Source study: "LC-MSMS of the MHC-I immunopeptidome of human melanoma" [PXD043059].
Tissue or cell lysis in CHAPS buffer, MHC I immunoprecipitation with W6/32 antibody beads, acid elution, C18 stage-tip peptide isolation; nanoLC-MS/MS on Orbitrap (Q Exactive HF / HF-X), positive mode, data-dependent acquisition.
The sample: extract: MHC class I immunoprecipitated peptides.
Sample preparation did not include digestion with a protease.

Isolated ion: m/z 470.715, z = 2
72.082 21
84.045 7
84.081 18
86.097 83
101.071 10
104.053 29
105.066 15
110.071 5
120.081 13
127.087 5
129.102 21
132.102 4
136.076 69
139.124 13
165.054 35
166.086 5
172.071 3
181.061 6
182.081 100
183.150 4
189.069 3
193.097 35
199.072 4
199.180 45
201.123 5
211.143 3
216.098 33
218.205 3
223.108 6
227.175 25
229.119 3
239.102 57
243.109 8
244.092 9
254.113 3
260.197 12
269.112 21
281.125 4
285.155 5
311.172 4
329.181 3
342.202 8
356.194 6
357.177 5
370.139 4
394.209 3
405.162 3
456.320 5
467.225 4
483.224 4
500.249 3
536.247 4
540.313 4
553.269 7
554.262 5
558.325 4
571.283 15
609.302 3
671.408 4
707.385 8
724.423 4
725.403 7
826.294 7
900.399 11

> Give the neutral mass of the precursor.
939.415 Da, found by subtracting 1.00728 from the m/z and multiplying the difference by 2.

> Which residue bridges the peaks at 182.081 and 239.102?
A gap of 57.021 fits glycine (G), residue mass 57.021.

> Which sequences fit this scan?
SQIGNAMGY
Assignment confidence: 0.99
Alternatives: nothing close

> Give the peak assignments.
{"y1+": 182.081, "imm. L/I": 86.097, "imm. Y": 136.076, "y2+": 239.102, "b2+": 216.098, "imm. M": 104.053, "b6+": 571.283, "imm. Q": 101.071, "internal-GNA": 243.109, "b6-H2O+": 553.269, "imm. Q-NH3": 84.045, "internal-IGNA": 356.194, "internal-IGN": 285.155, "b6-NH3+": 554.262, "b2-NH3+": 199.072, "b5-NH3+": 483.224, "b3-H2O+": 311.172, "y3+": 370.139, "b5+": 500.249, "internal-GN": 172.071, "b3+": 329.181, "internal-MG": 189.069}

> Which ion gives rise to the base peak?
The identity of the m/z 182.081 peak is y1+: the last residue (Y), charge 1+.